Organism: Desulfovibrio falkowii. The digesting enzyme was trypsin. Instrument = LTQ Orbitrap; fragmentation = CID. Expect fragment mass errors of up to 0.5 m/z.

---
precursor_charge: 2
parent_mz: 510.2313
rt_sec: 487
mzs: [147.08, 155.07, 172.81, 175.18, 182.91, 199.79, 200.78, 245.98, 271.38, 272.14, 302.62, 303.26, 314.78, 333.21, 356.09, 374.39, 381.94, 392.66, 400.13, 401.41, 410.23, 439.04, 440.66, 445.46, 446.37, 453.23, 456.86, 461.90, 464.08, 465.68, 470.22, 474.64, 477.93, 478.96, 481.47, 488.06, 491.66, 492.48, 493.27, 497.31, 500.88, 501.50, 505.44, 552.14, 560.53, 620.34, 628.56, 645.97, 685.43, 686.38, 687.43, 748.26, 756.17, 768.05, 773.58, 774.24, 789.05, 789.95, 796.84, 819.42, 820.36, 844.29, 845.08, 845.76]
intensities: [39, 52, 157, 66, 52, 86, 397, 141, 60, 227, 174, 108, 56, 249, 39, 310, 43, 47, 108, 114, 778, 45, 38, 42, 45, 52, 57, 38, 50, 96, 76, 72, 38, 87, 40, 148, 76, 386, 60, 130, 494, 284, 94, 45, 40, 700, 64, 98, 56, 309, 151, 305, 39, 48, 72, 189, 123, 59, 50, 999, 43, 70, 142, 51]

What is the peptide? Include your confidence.
#1 AEAQDMQAR - 99%

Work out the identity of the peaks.
175.18 y1, 245.98 y2, 505.44 y4, 620.34 y5, 748.26 y6, 819.42 y7, 410.23 y7++, 200.78 b2, 272.14 b3, 400.13 b4, 645.97 b6, 774.24 b7, 845.08 b8, 356.09 y3-H2O, 465.68 y8-H2O++, 182.91 b2-H2O, 756.17 b7-H2O, 374.39 y3 or y6++, 500.88 precursor-H2O++, 820.36 y7 M+1